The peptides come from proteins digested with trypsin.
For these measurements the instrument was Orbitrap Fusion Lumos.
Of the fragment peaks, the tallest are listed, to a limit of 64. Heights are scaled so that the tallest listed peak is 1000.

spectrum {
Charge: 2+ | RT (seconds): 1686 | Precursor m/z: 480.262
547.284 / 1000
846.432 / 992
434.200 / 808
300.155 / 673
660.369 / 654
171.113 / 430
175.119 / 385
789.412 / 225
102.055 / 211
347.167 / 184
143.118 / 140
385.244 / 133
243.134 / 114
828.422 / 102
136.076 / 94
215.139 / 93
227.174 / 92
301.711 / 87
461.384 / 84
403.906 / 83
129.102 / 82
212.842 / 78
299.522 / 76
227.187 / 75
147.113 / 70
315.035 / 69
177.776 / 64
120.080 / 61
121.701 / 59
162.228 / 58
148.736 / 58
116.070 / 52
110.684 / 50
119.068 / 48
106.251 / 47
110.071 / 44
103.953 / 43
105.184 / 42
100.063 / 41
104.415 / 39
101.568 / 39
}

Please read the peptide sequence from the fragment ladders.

With m/z 480.262 and charge 2+, the precursor has a neutral mass of 958.509 Da.

The y-ion series, read from the C-terminus, with a start of 19.018 (water plus a proton):
y1 175.119: +156.101 = R
y3 347.167: +172.048 = a gap that may be D + G (this step gives no order)
y4 434.200: +87.033 = S
y5 547.284: +113.084 = L/I
y6 660.369: +113.085 = L/I
y7 789.412: +129.043 = E
y8 846.432: +57.020 = G
What is left from the last y ion to MH+: 113.08 = L/I

Take a proton (1.007) as the start and read the b series from the N-terminus:
b2 171.113: +170.106 = a gap that may be A + V, or G + L/I (this step gives no order)
b3 300.155: +129.042 = E

Together the steps give LGELLS<172.048>R, with each open stretch written as its mass. Mass does not tell L from I, so L stands for either.

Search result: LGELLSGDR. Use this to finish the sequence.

172.048 = GD (calculated 172.048)
Calculated mass 958.508 Da; observed 958.509 Da.

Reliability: confident, 99%
Labelled peaks:
- 102.06: Imm-E
- 143.12: a2
- 171.11: b2
- 175.12: y1
- 215.14: int. EL-CO
- 227.17: int. LL
- 243.13: int. EL
- 300.16: b3
- 347.17: y3
- 434.20: y4
- 547.28: y5
- 660.37: y6
- 789.41: y7
- 828.42: y8-H2O
- 846.43: y8